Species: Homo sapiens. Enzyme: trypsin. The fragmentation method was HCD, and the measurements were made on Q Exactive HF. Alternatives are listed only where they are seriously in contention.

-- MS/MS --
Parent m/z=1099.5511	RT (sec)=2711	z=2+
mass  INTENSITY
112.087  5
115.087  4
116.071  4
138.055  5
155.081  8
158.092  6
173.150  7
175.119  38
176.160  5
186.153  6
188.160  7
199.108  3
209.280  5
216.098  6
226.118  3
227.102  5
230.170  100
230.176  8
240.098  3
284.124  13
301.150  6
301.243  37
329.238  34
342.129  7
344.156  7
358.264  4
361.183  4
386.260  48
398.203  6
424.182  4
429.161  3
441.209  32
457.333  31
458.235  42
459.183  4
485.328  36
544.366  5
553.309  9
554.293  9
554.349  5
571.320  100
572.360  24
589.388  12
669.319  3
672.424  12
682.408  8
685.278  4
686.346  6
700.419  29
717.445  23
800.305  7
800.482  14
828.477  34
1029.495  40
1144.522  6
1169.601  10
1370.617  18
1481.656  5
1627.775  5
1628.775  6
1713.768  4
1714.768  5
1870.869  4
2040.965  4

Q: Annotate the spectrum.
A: y1 (175.119) | y3 (361.183) | y4 (458.235) | y5 (571.320) | y6 (686.346) | y9 (1029.495) | y10 (1144.522) | y12 (1370.617) | y15 (1713.768) | b1 (329.238) | b2 (386.260) | b3 (485.328) | b4 (572.360) | b5 (700.419) | b6 (828.477) | b9 (1169.601) | b13 (1627.775) | y1-NH3 (158.092) | y3-NH3 (344.156) | y4-NH3 (441.209) | y5-H2O (553.309) | y5-NH3 (554.293) | y6-NH3 (669.319) | y13-NH3 (1481.656) | b4-H2O (554.349) | b5-H2O (682.408) | a1 (301.243) | a2 (358.264) | a3 (457.333) | a4 (544.366) | a5 (672.424) | a6 (800.482) | PG internal (155.081) | PE-CO internal (199.108) | SQ internal (216.098) | QP internal (226.118) | PE internal (227.102) | PGE internal (284.124) | PED internal (342.129) | PEDS internal (429.161) | DSQQ internal (459.183) | PEDSQQ internal (685.278) | imm(R-NH3) (112.087) | cleaved tag (230.170) | b13 13C (1628.775) | y15 13C (1714.768)

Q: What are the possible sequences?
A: (+229.16)-VGVSQQPEDSQQDLPGER (0.99)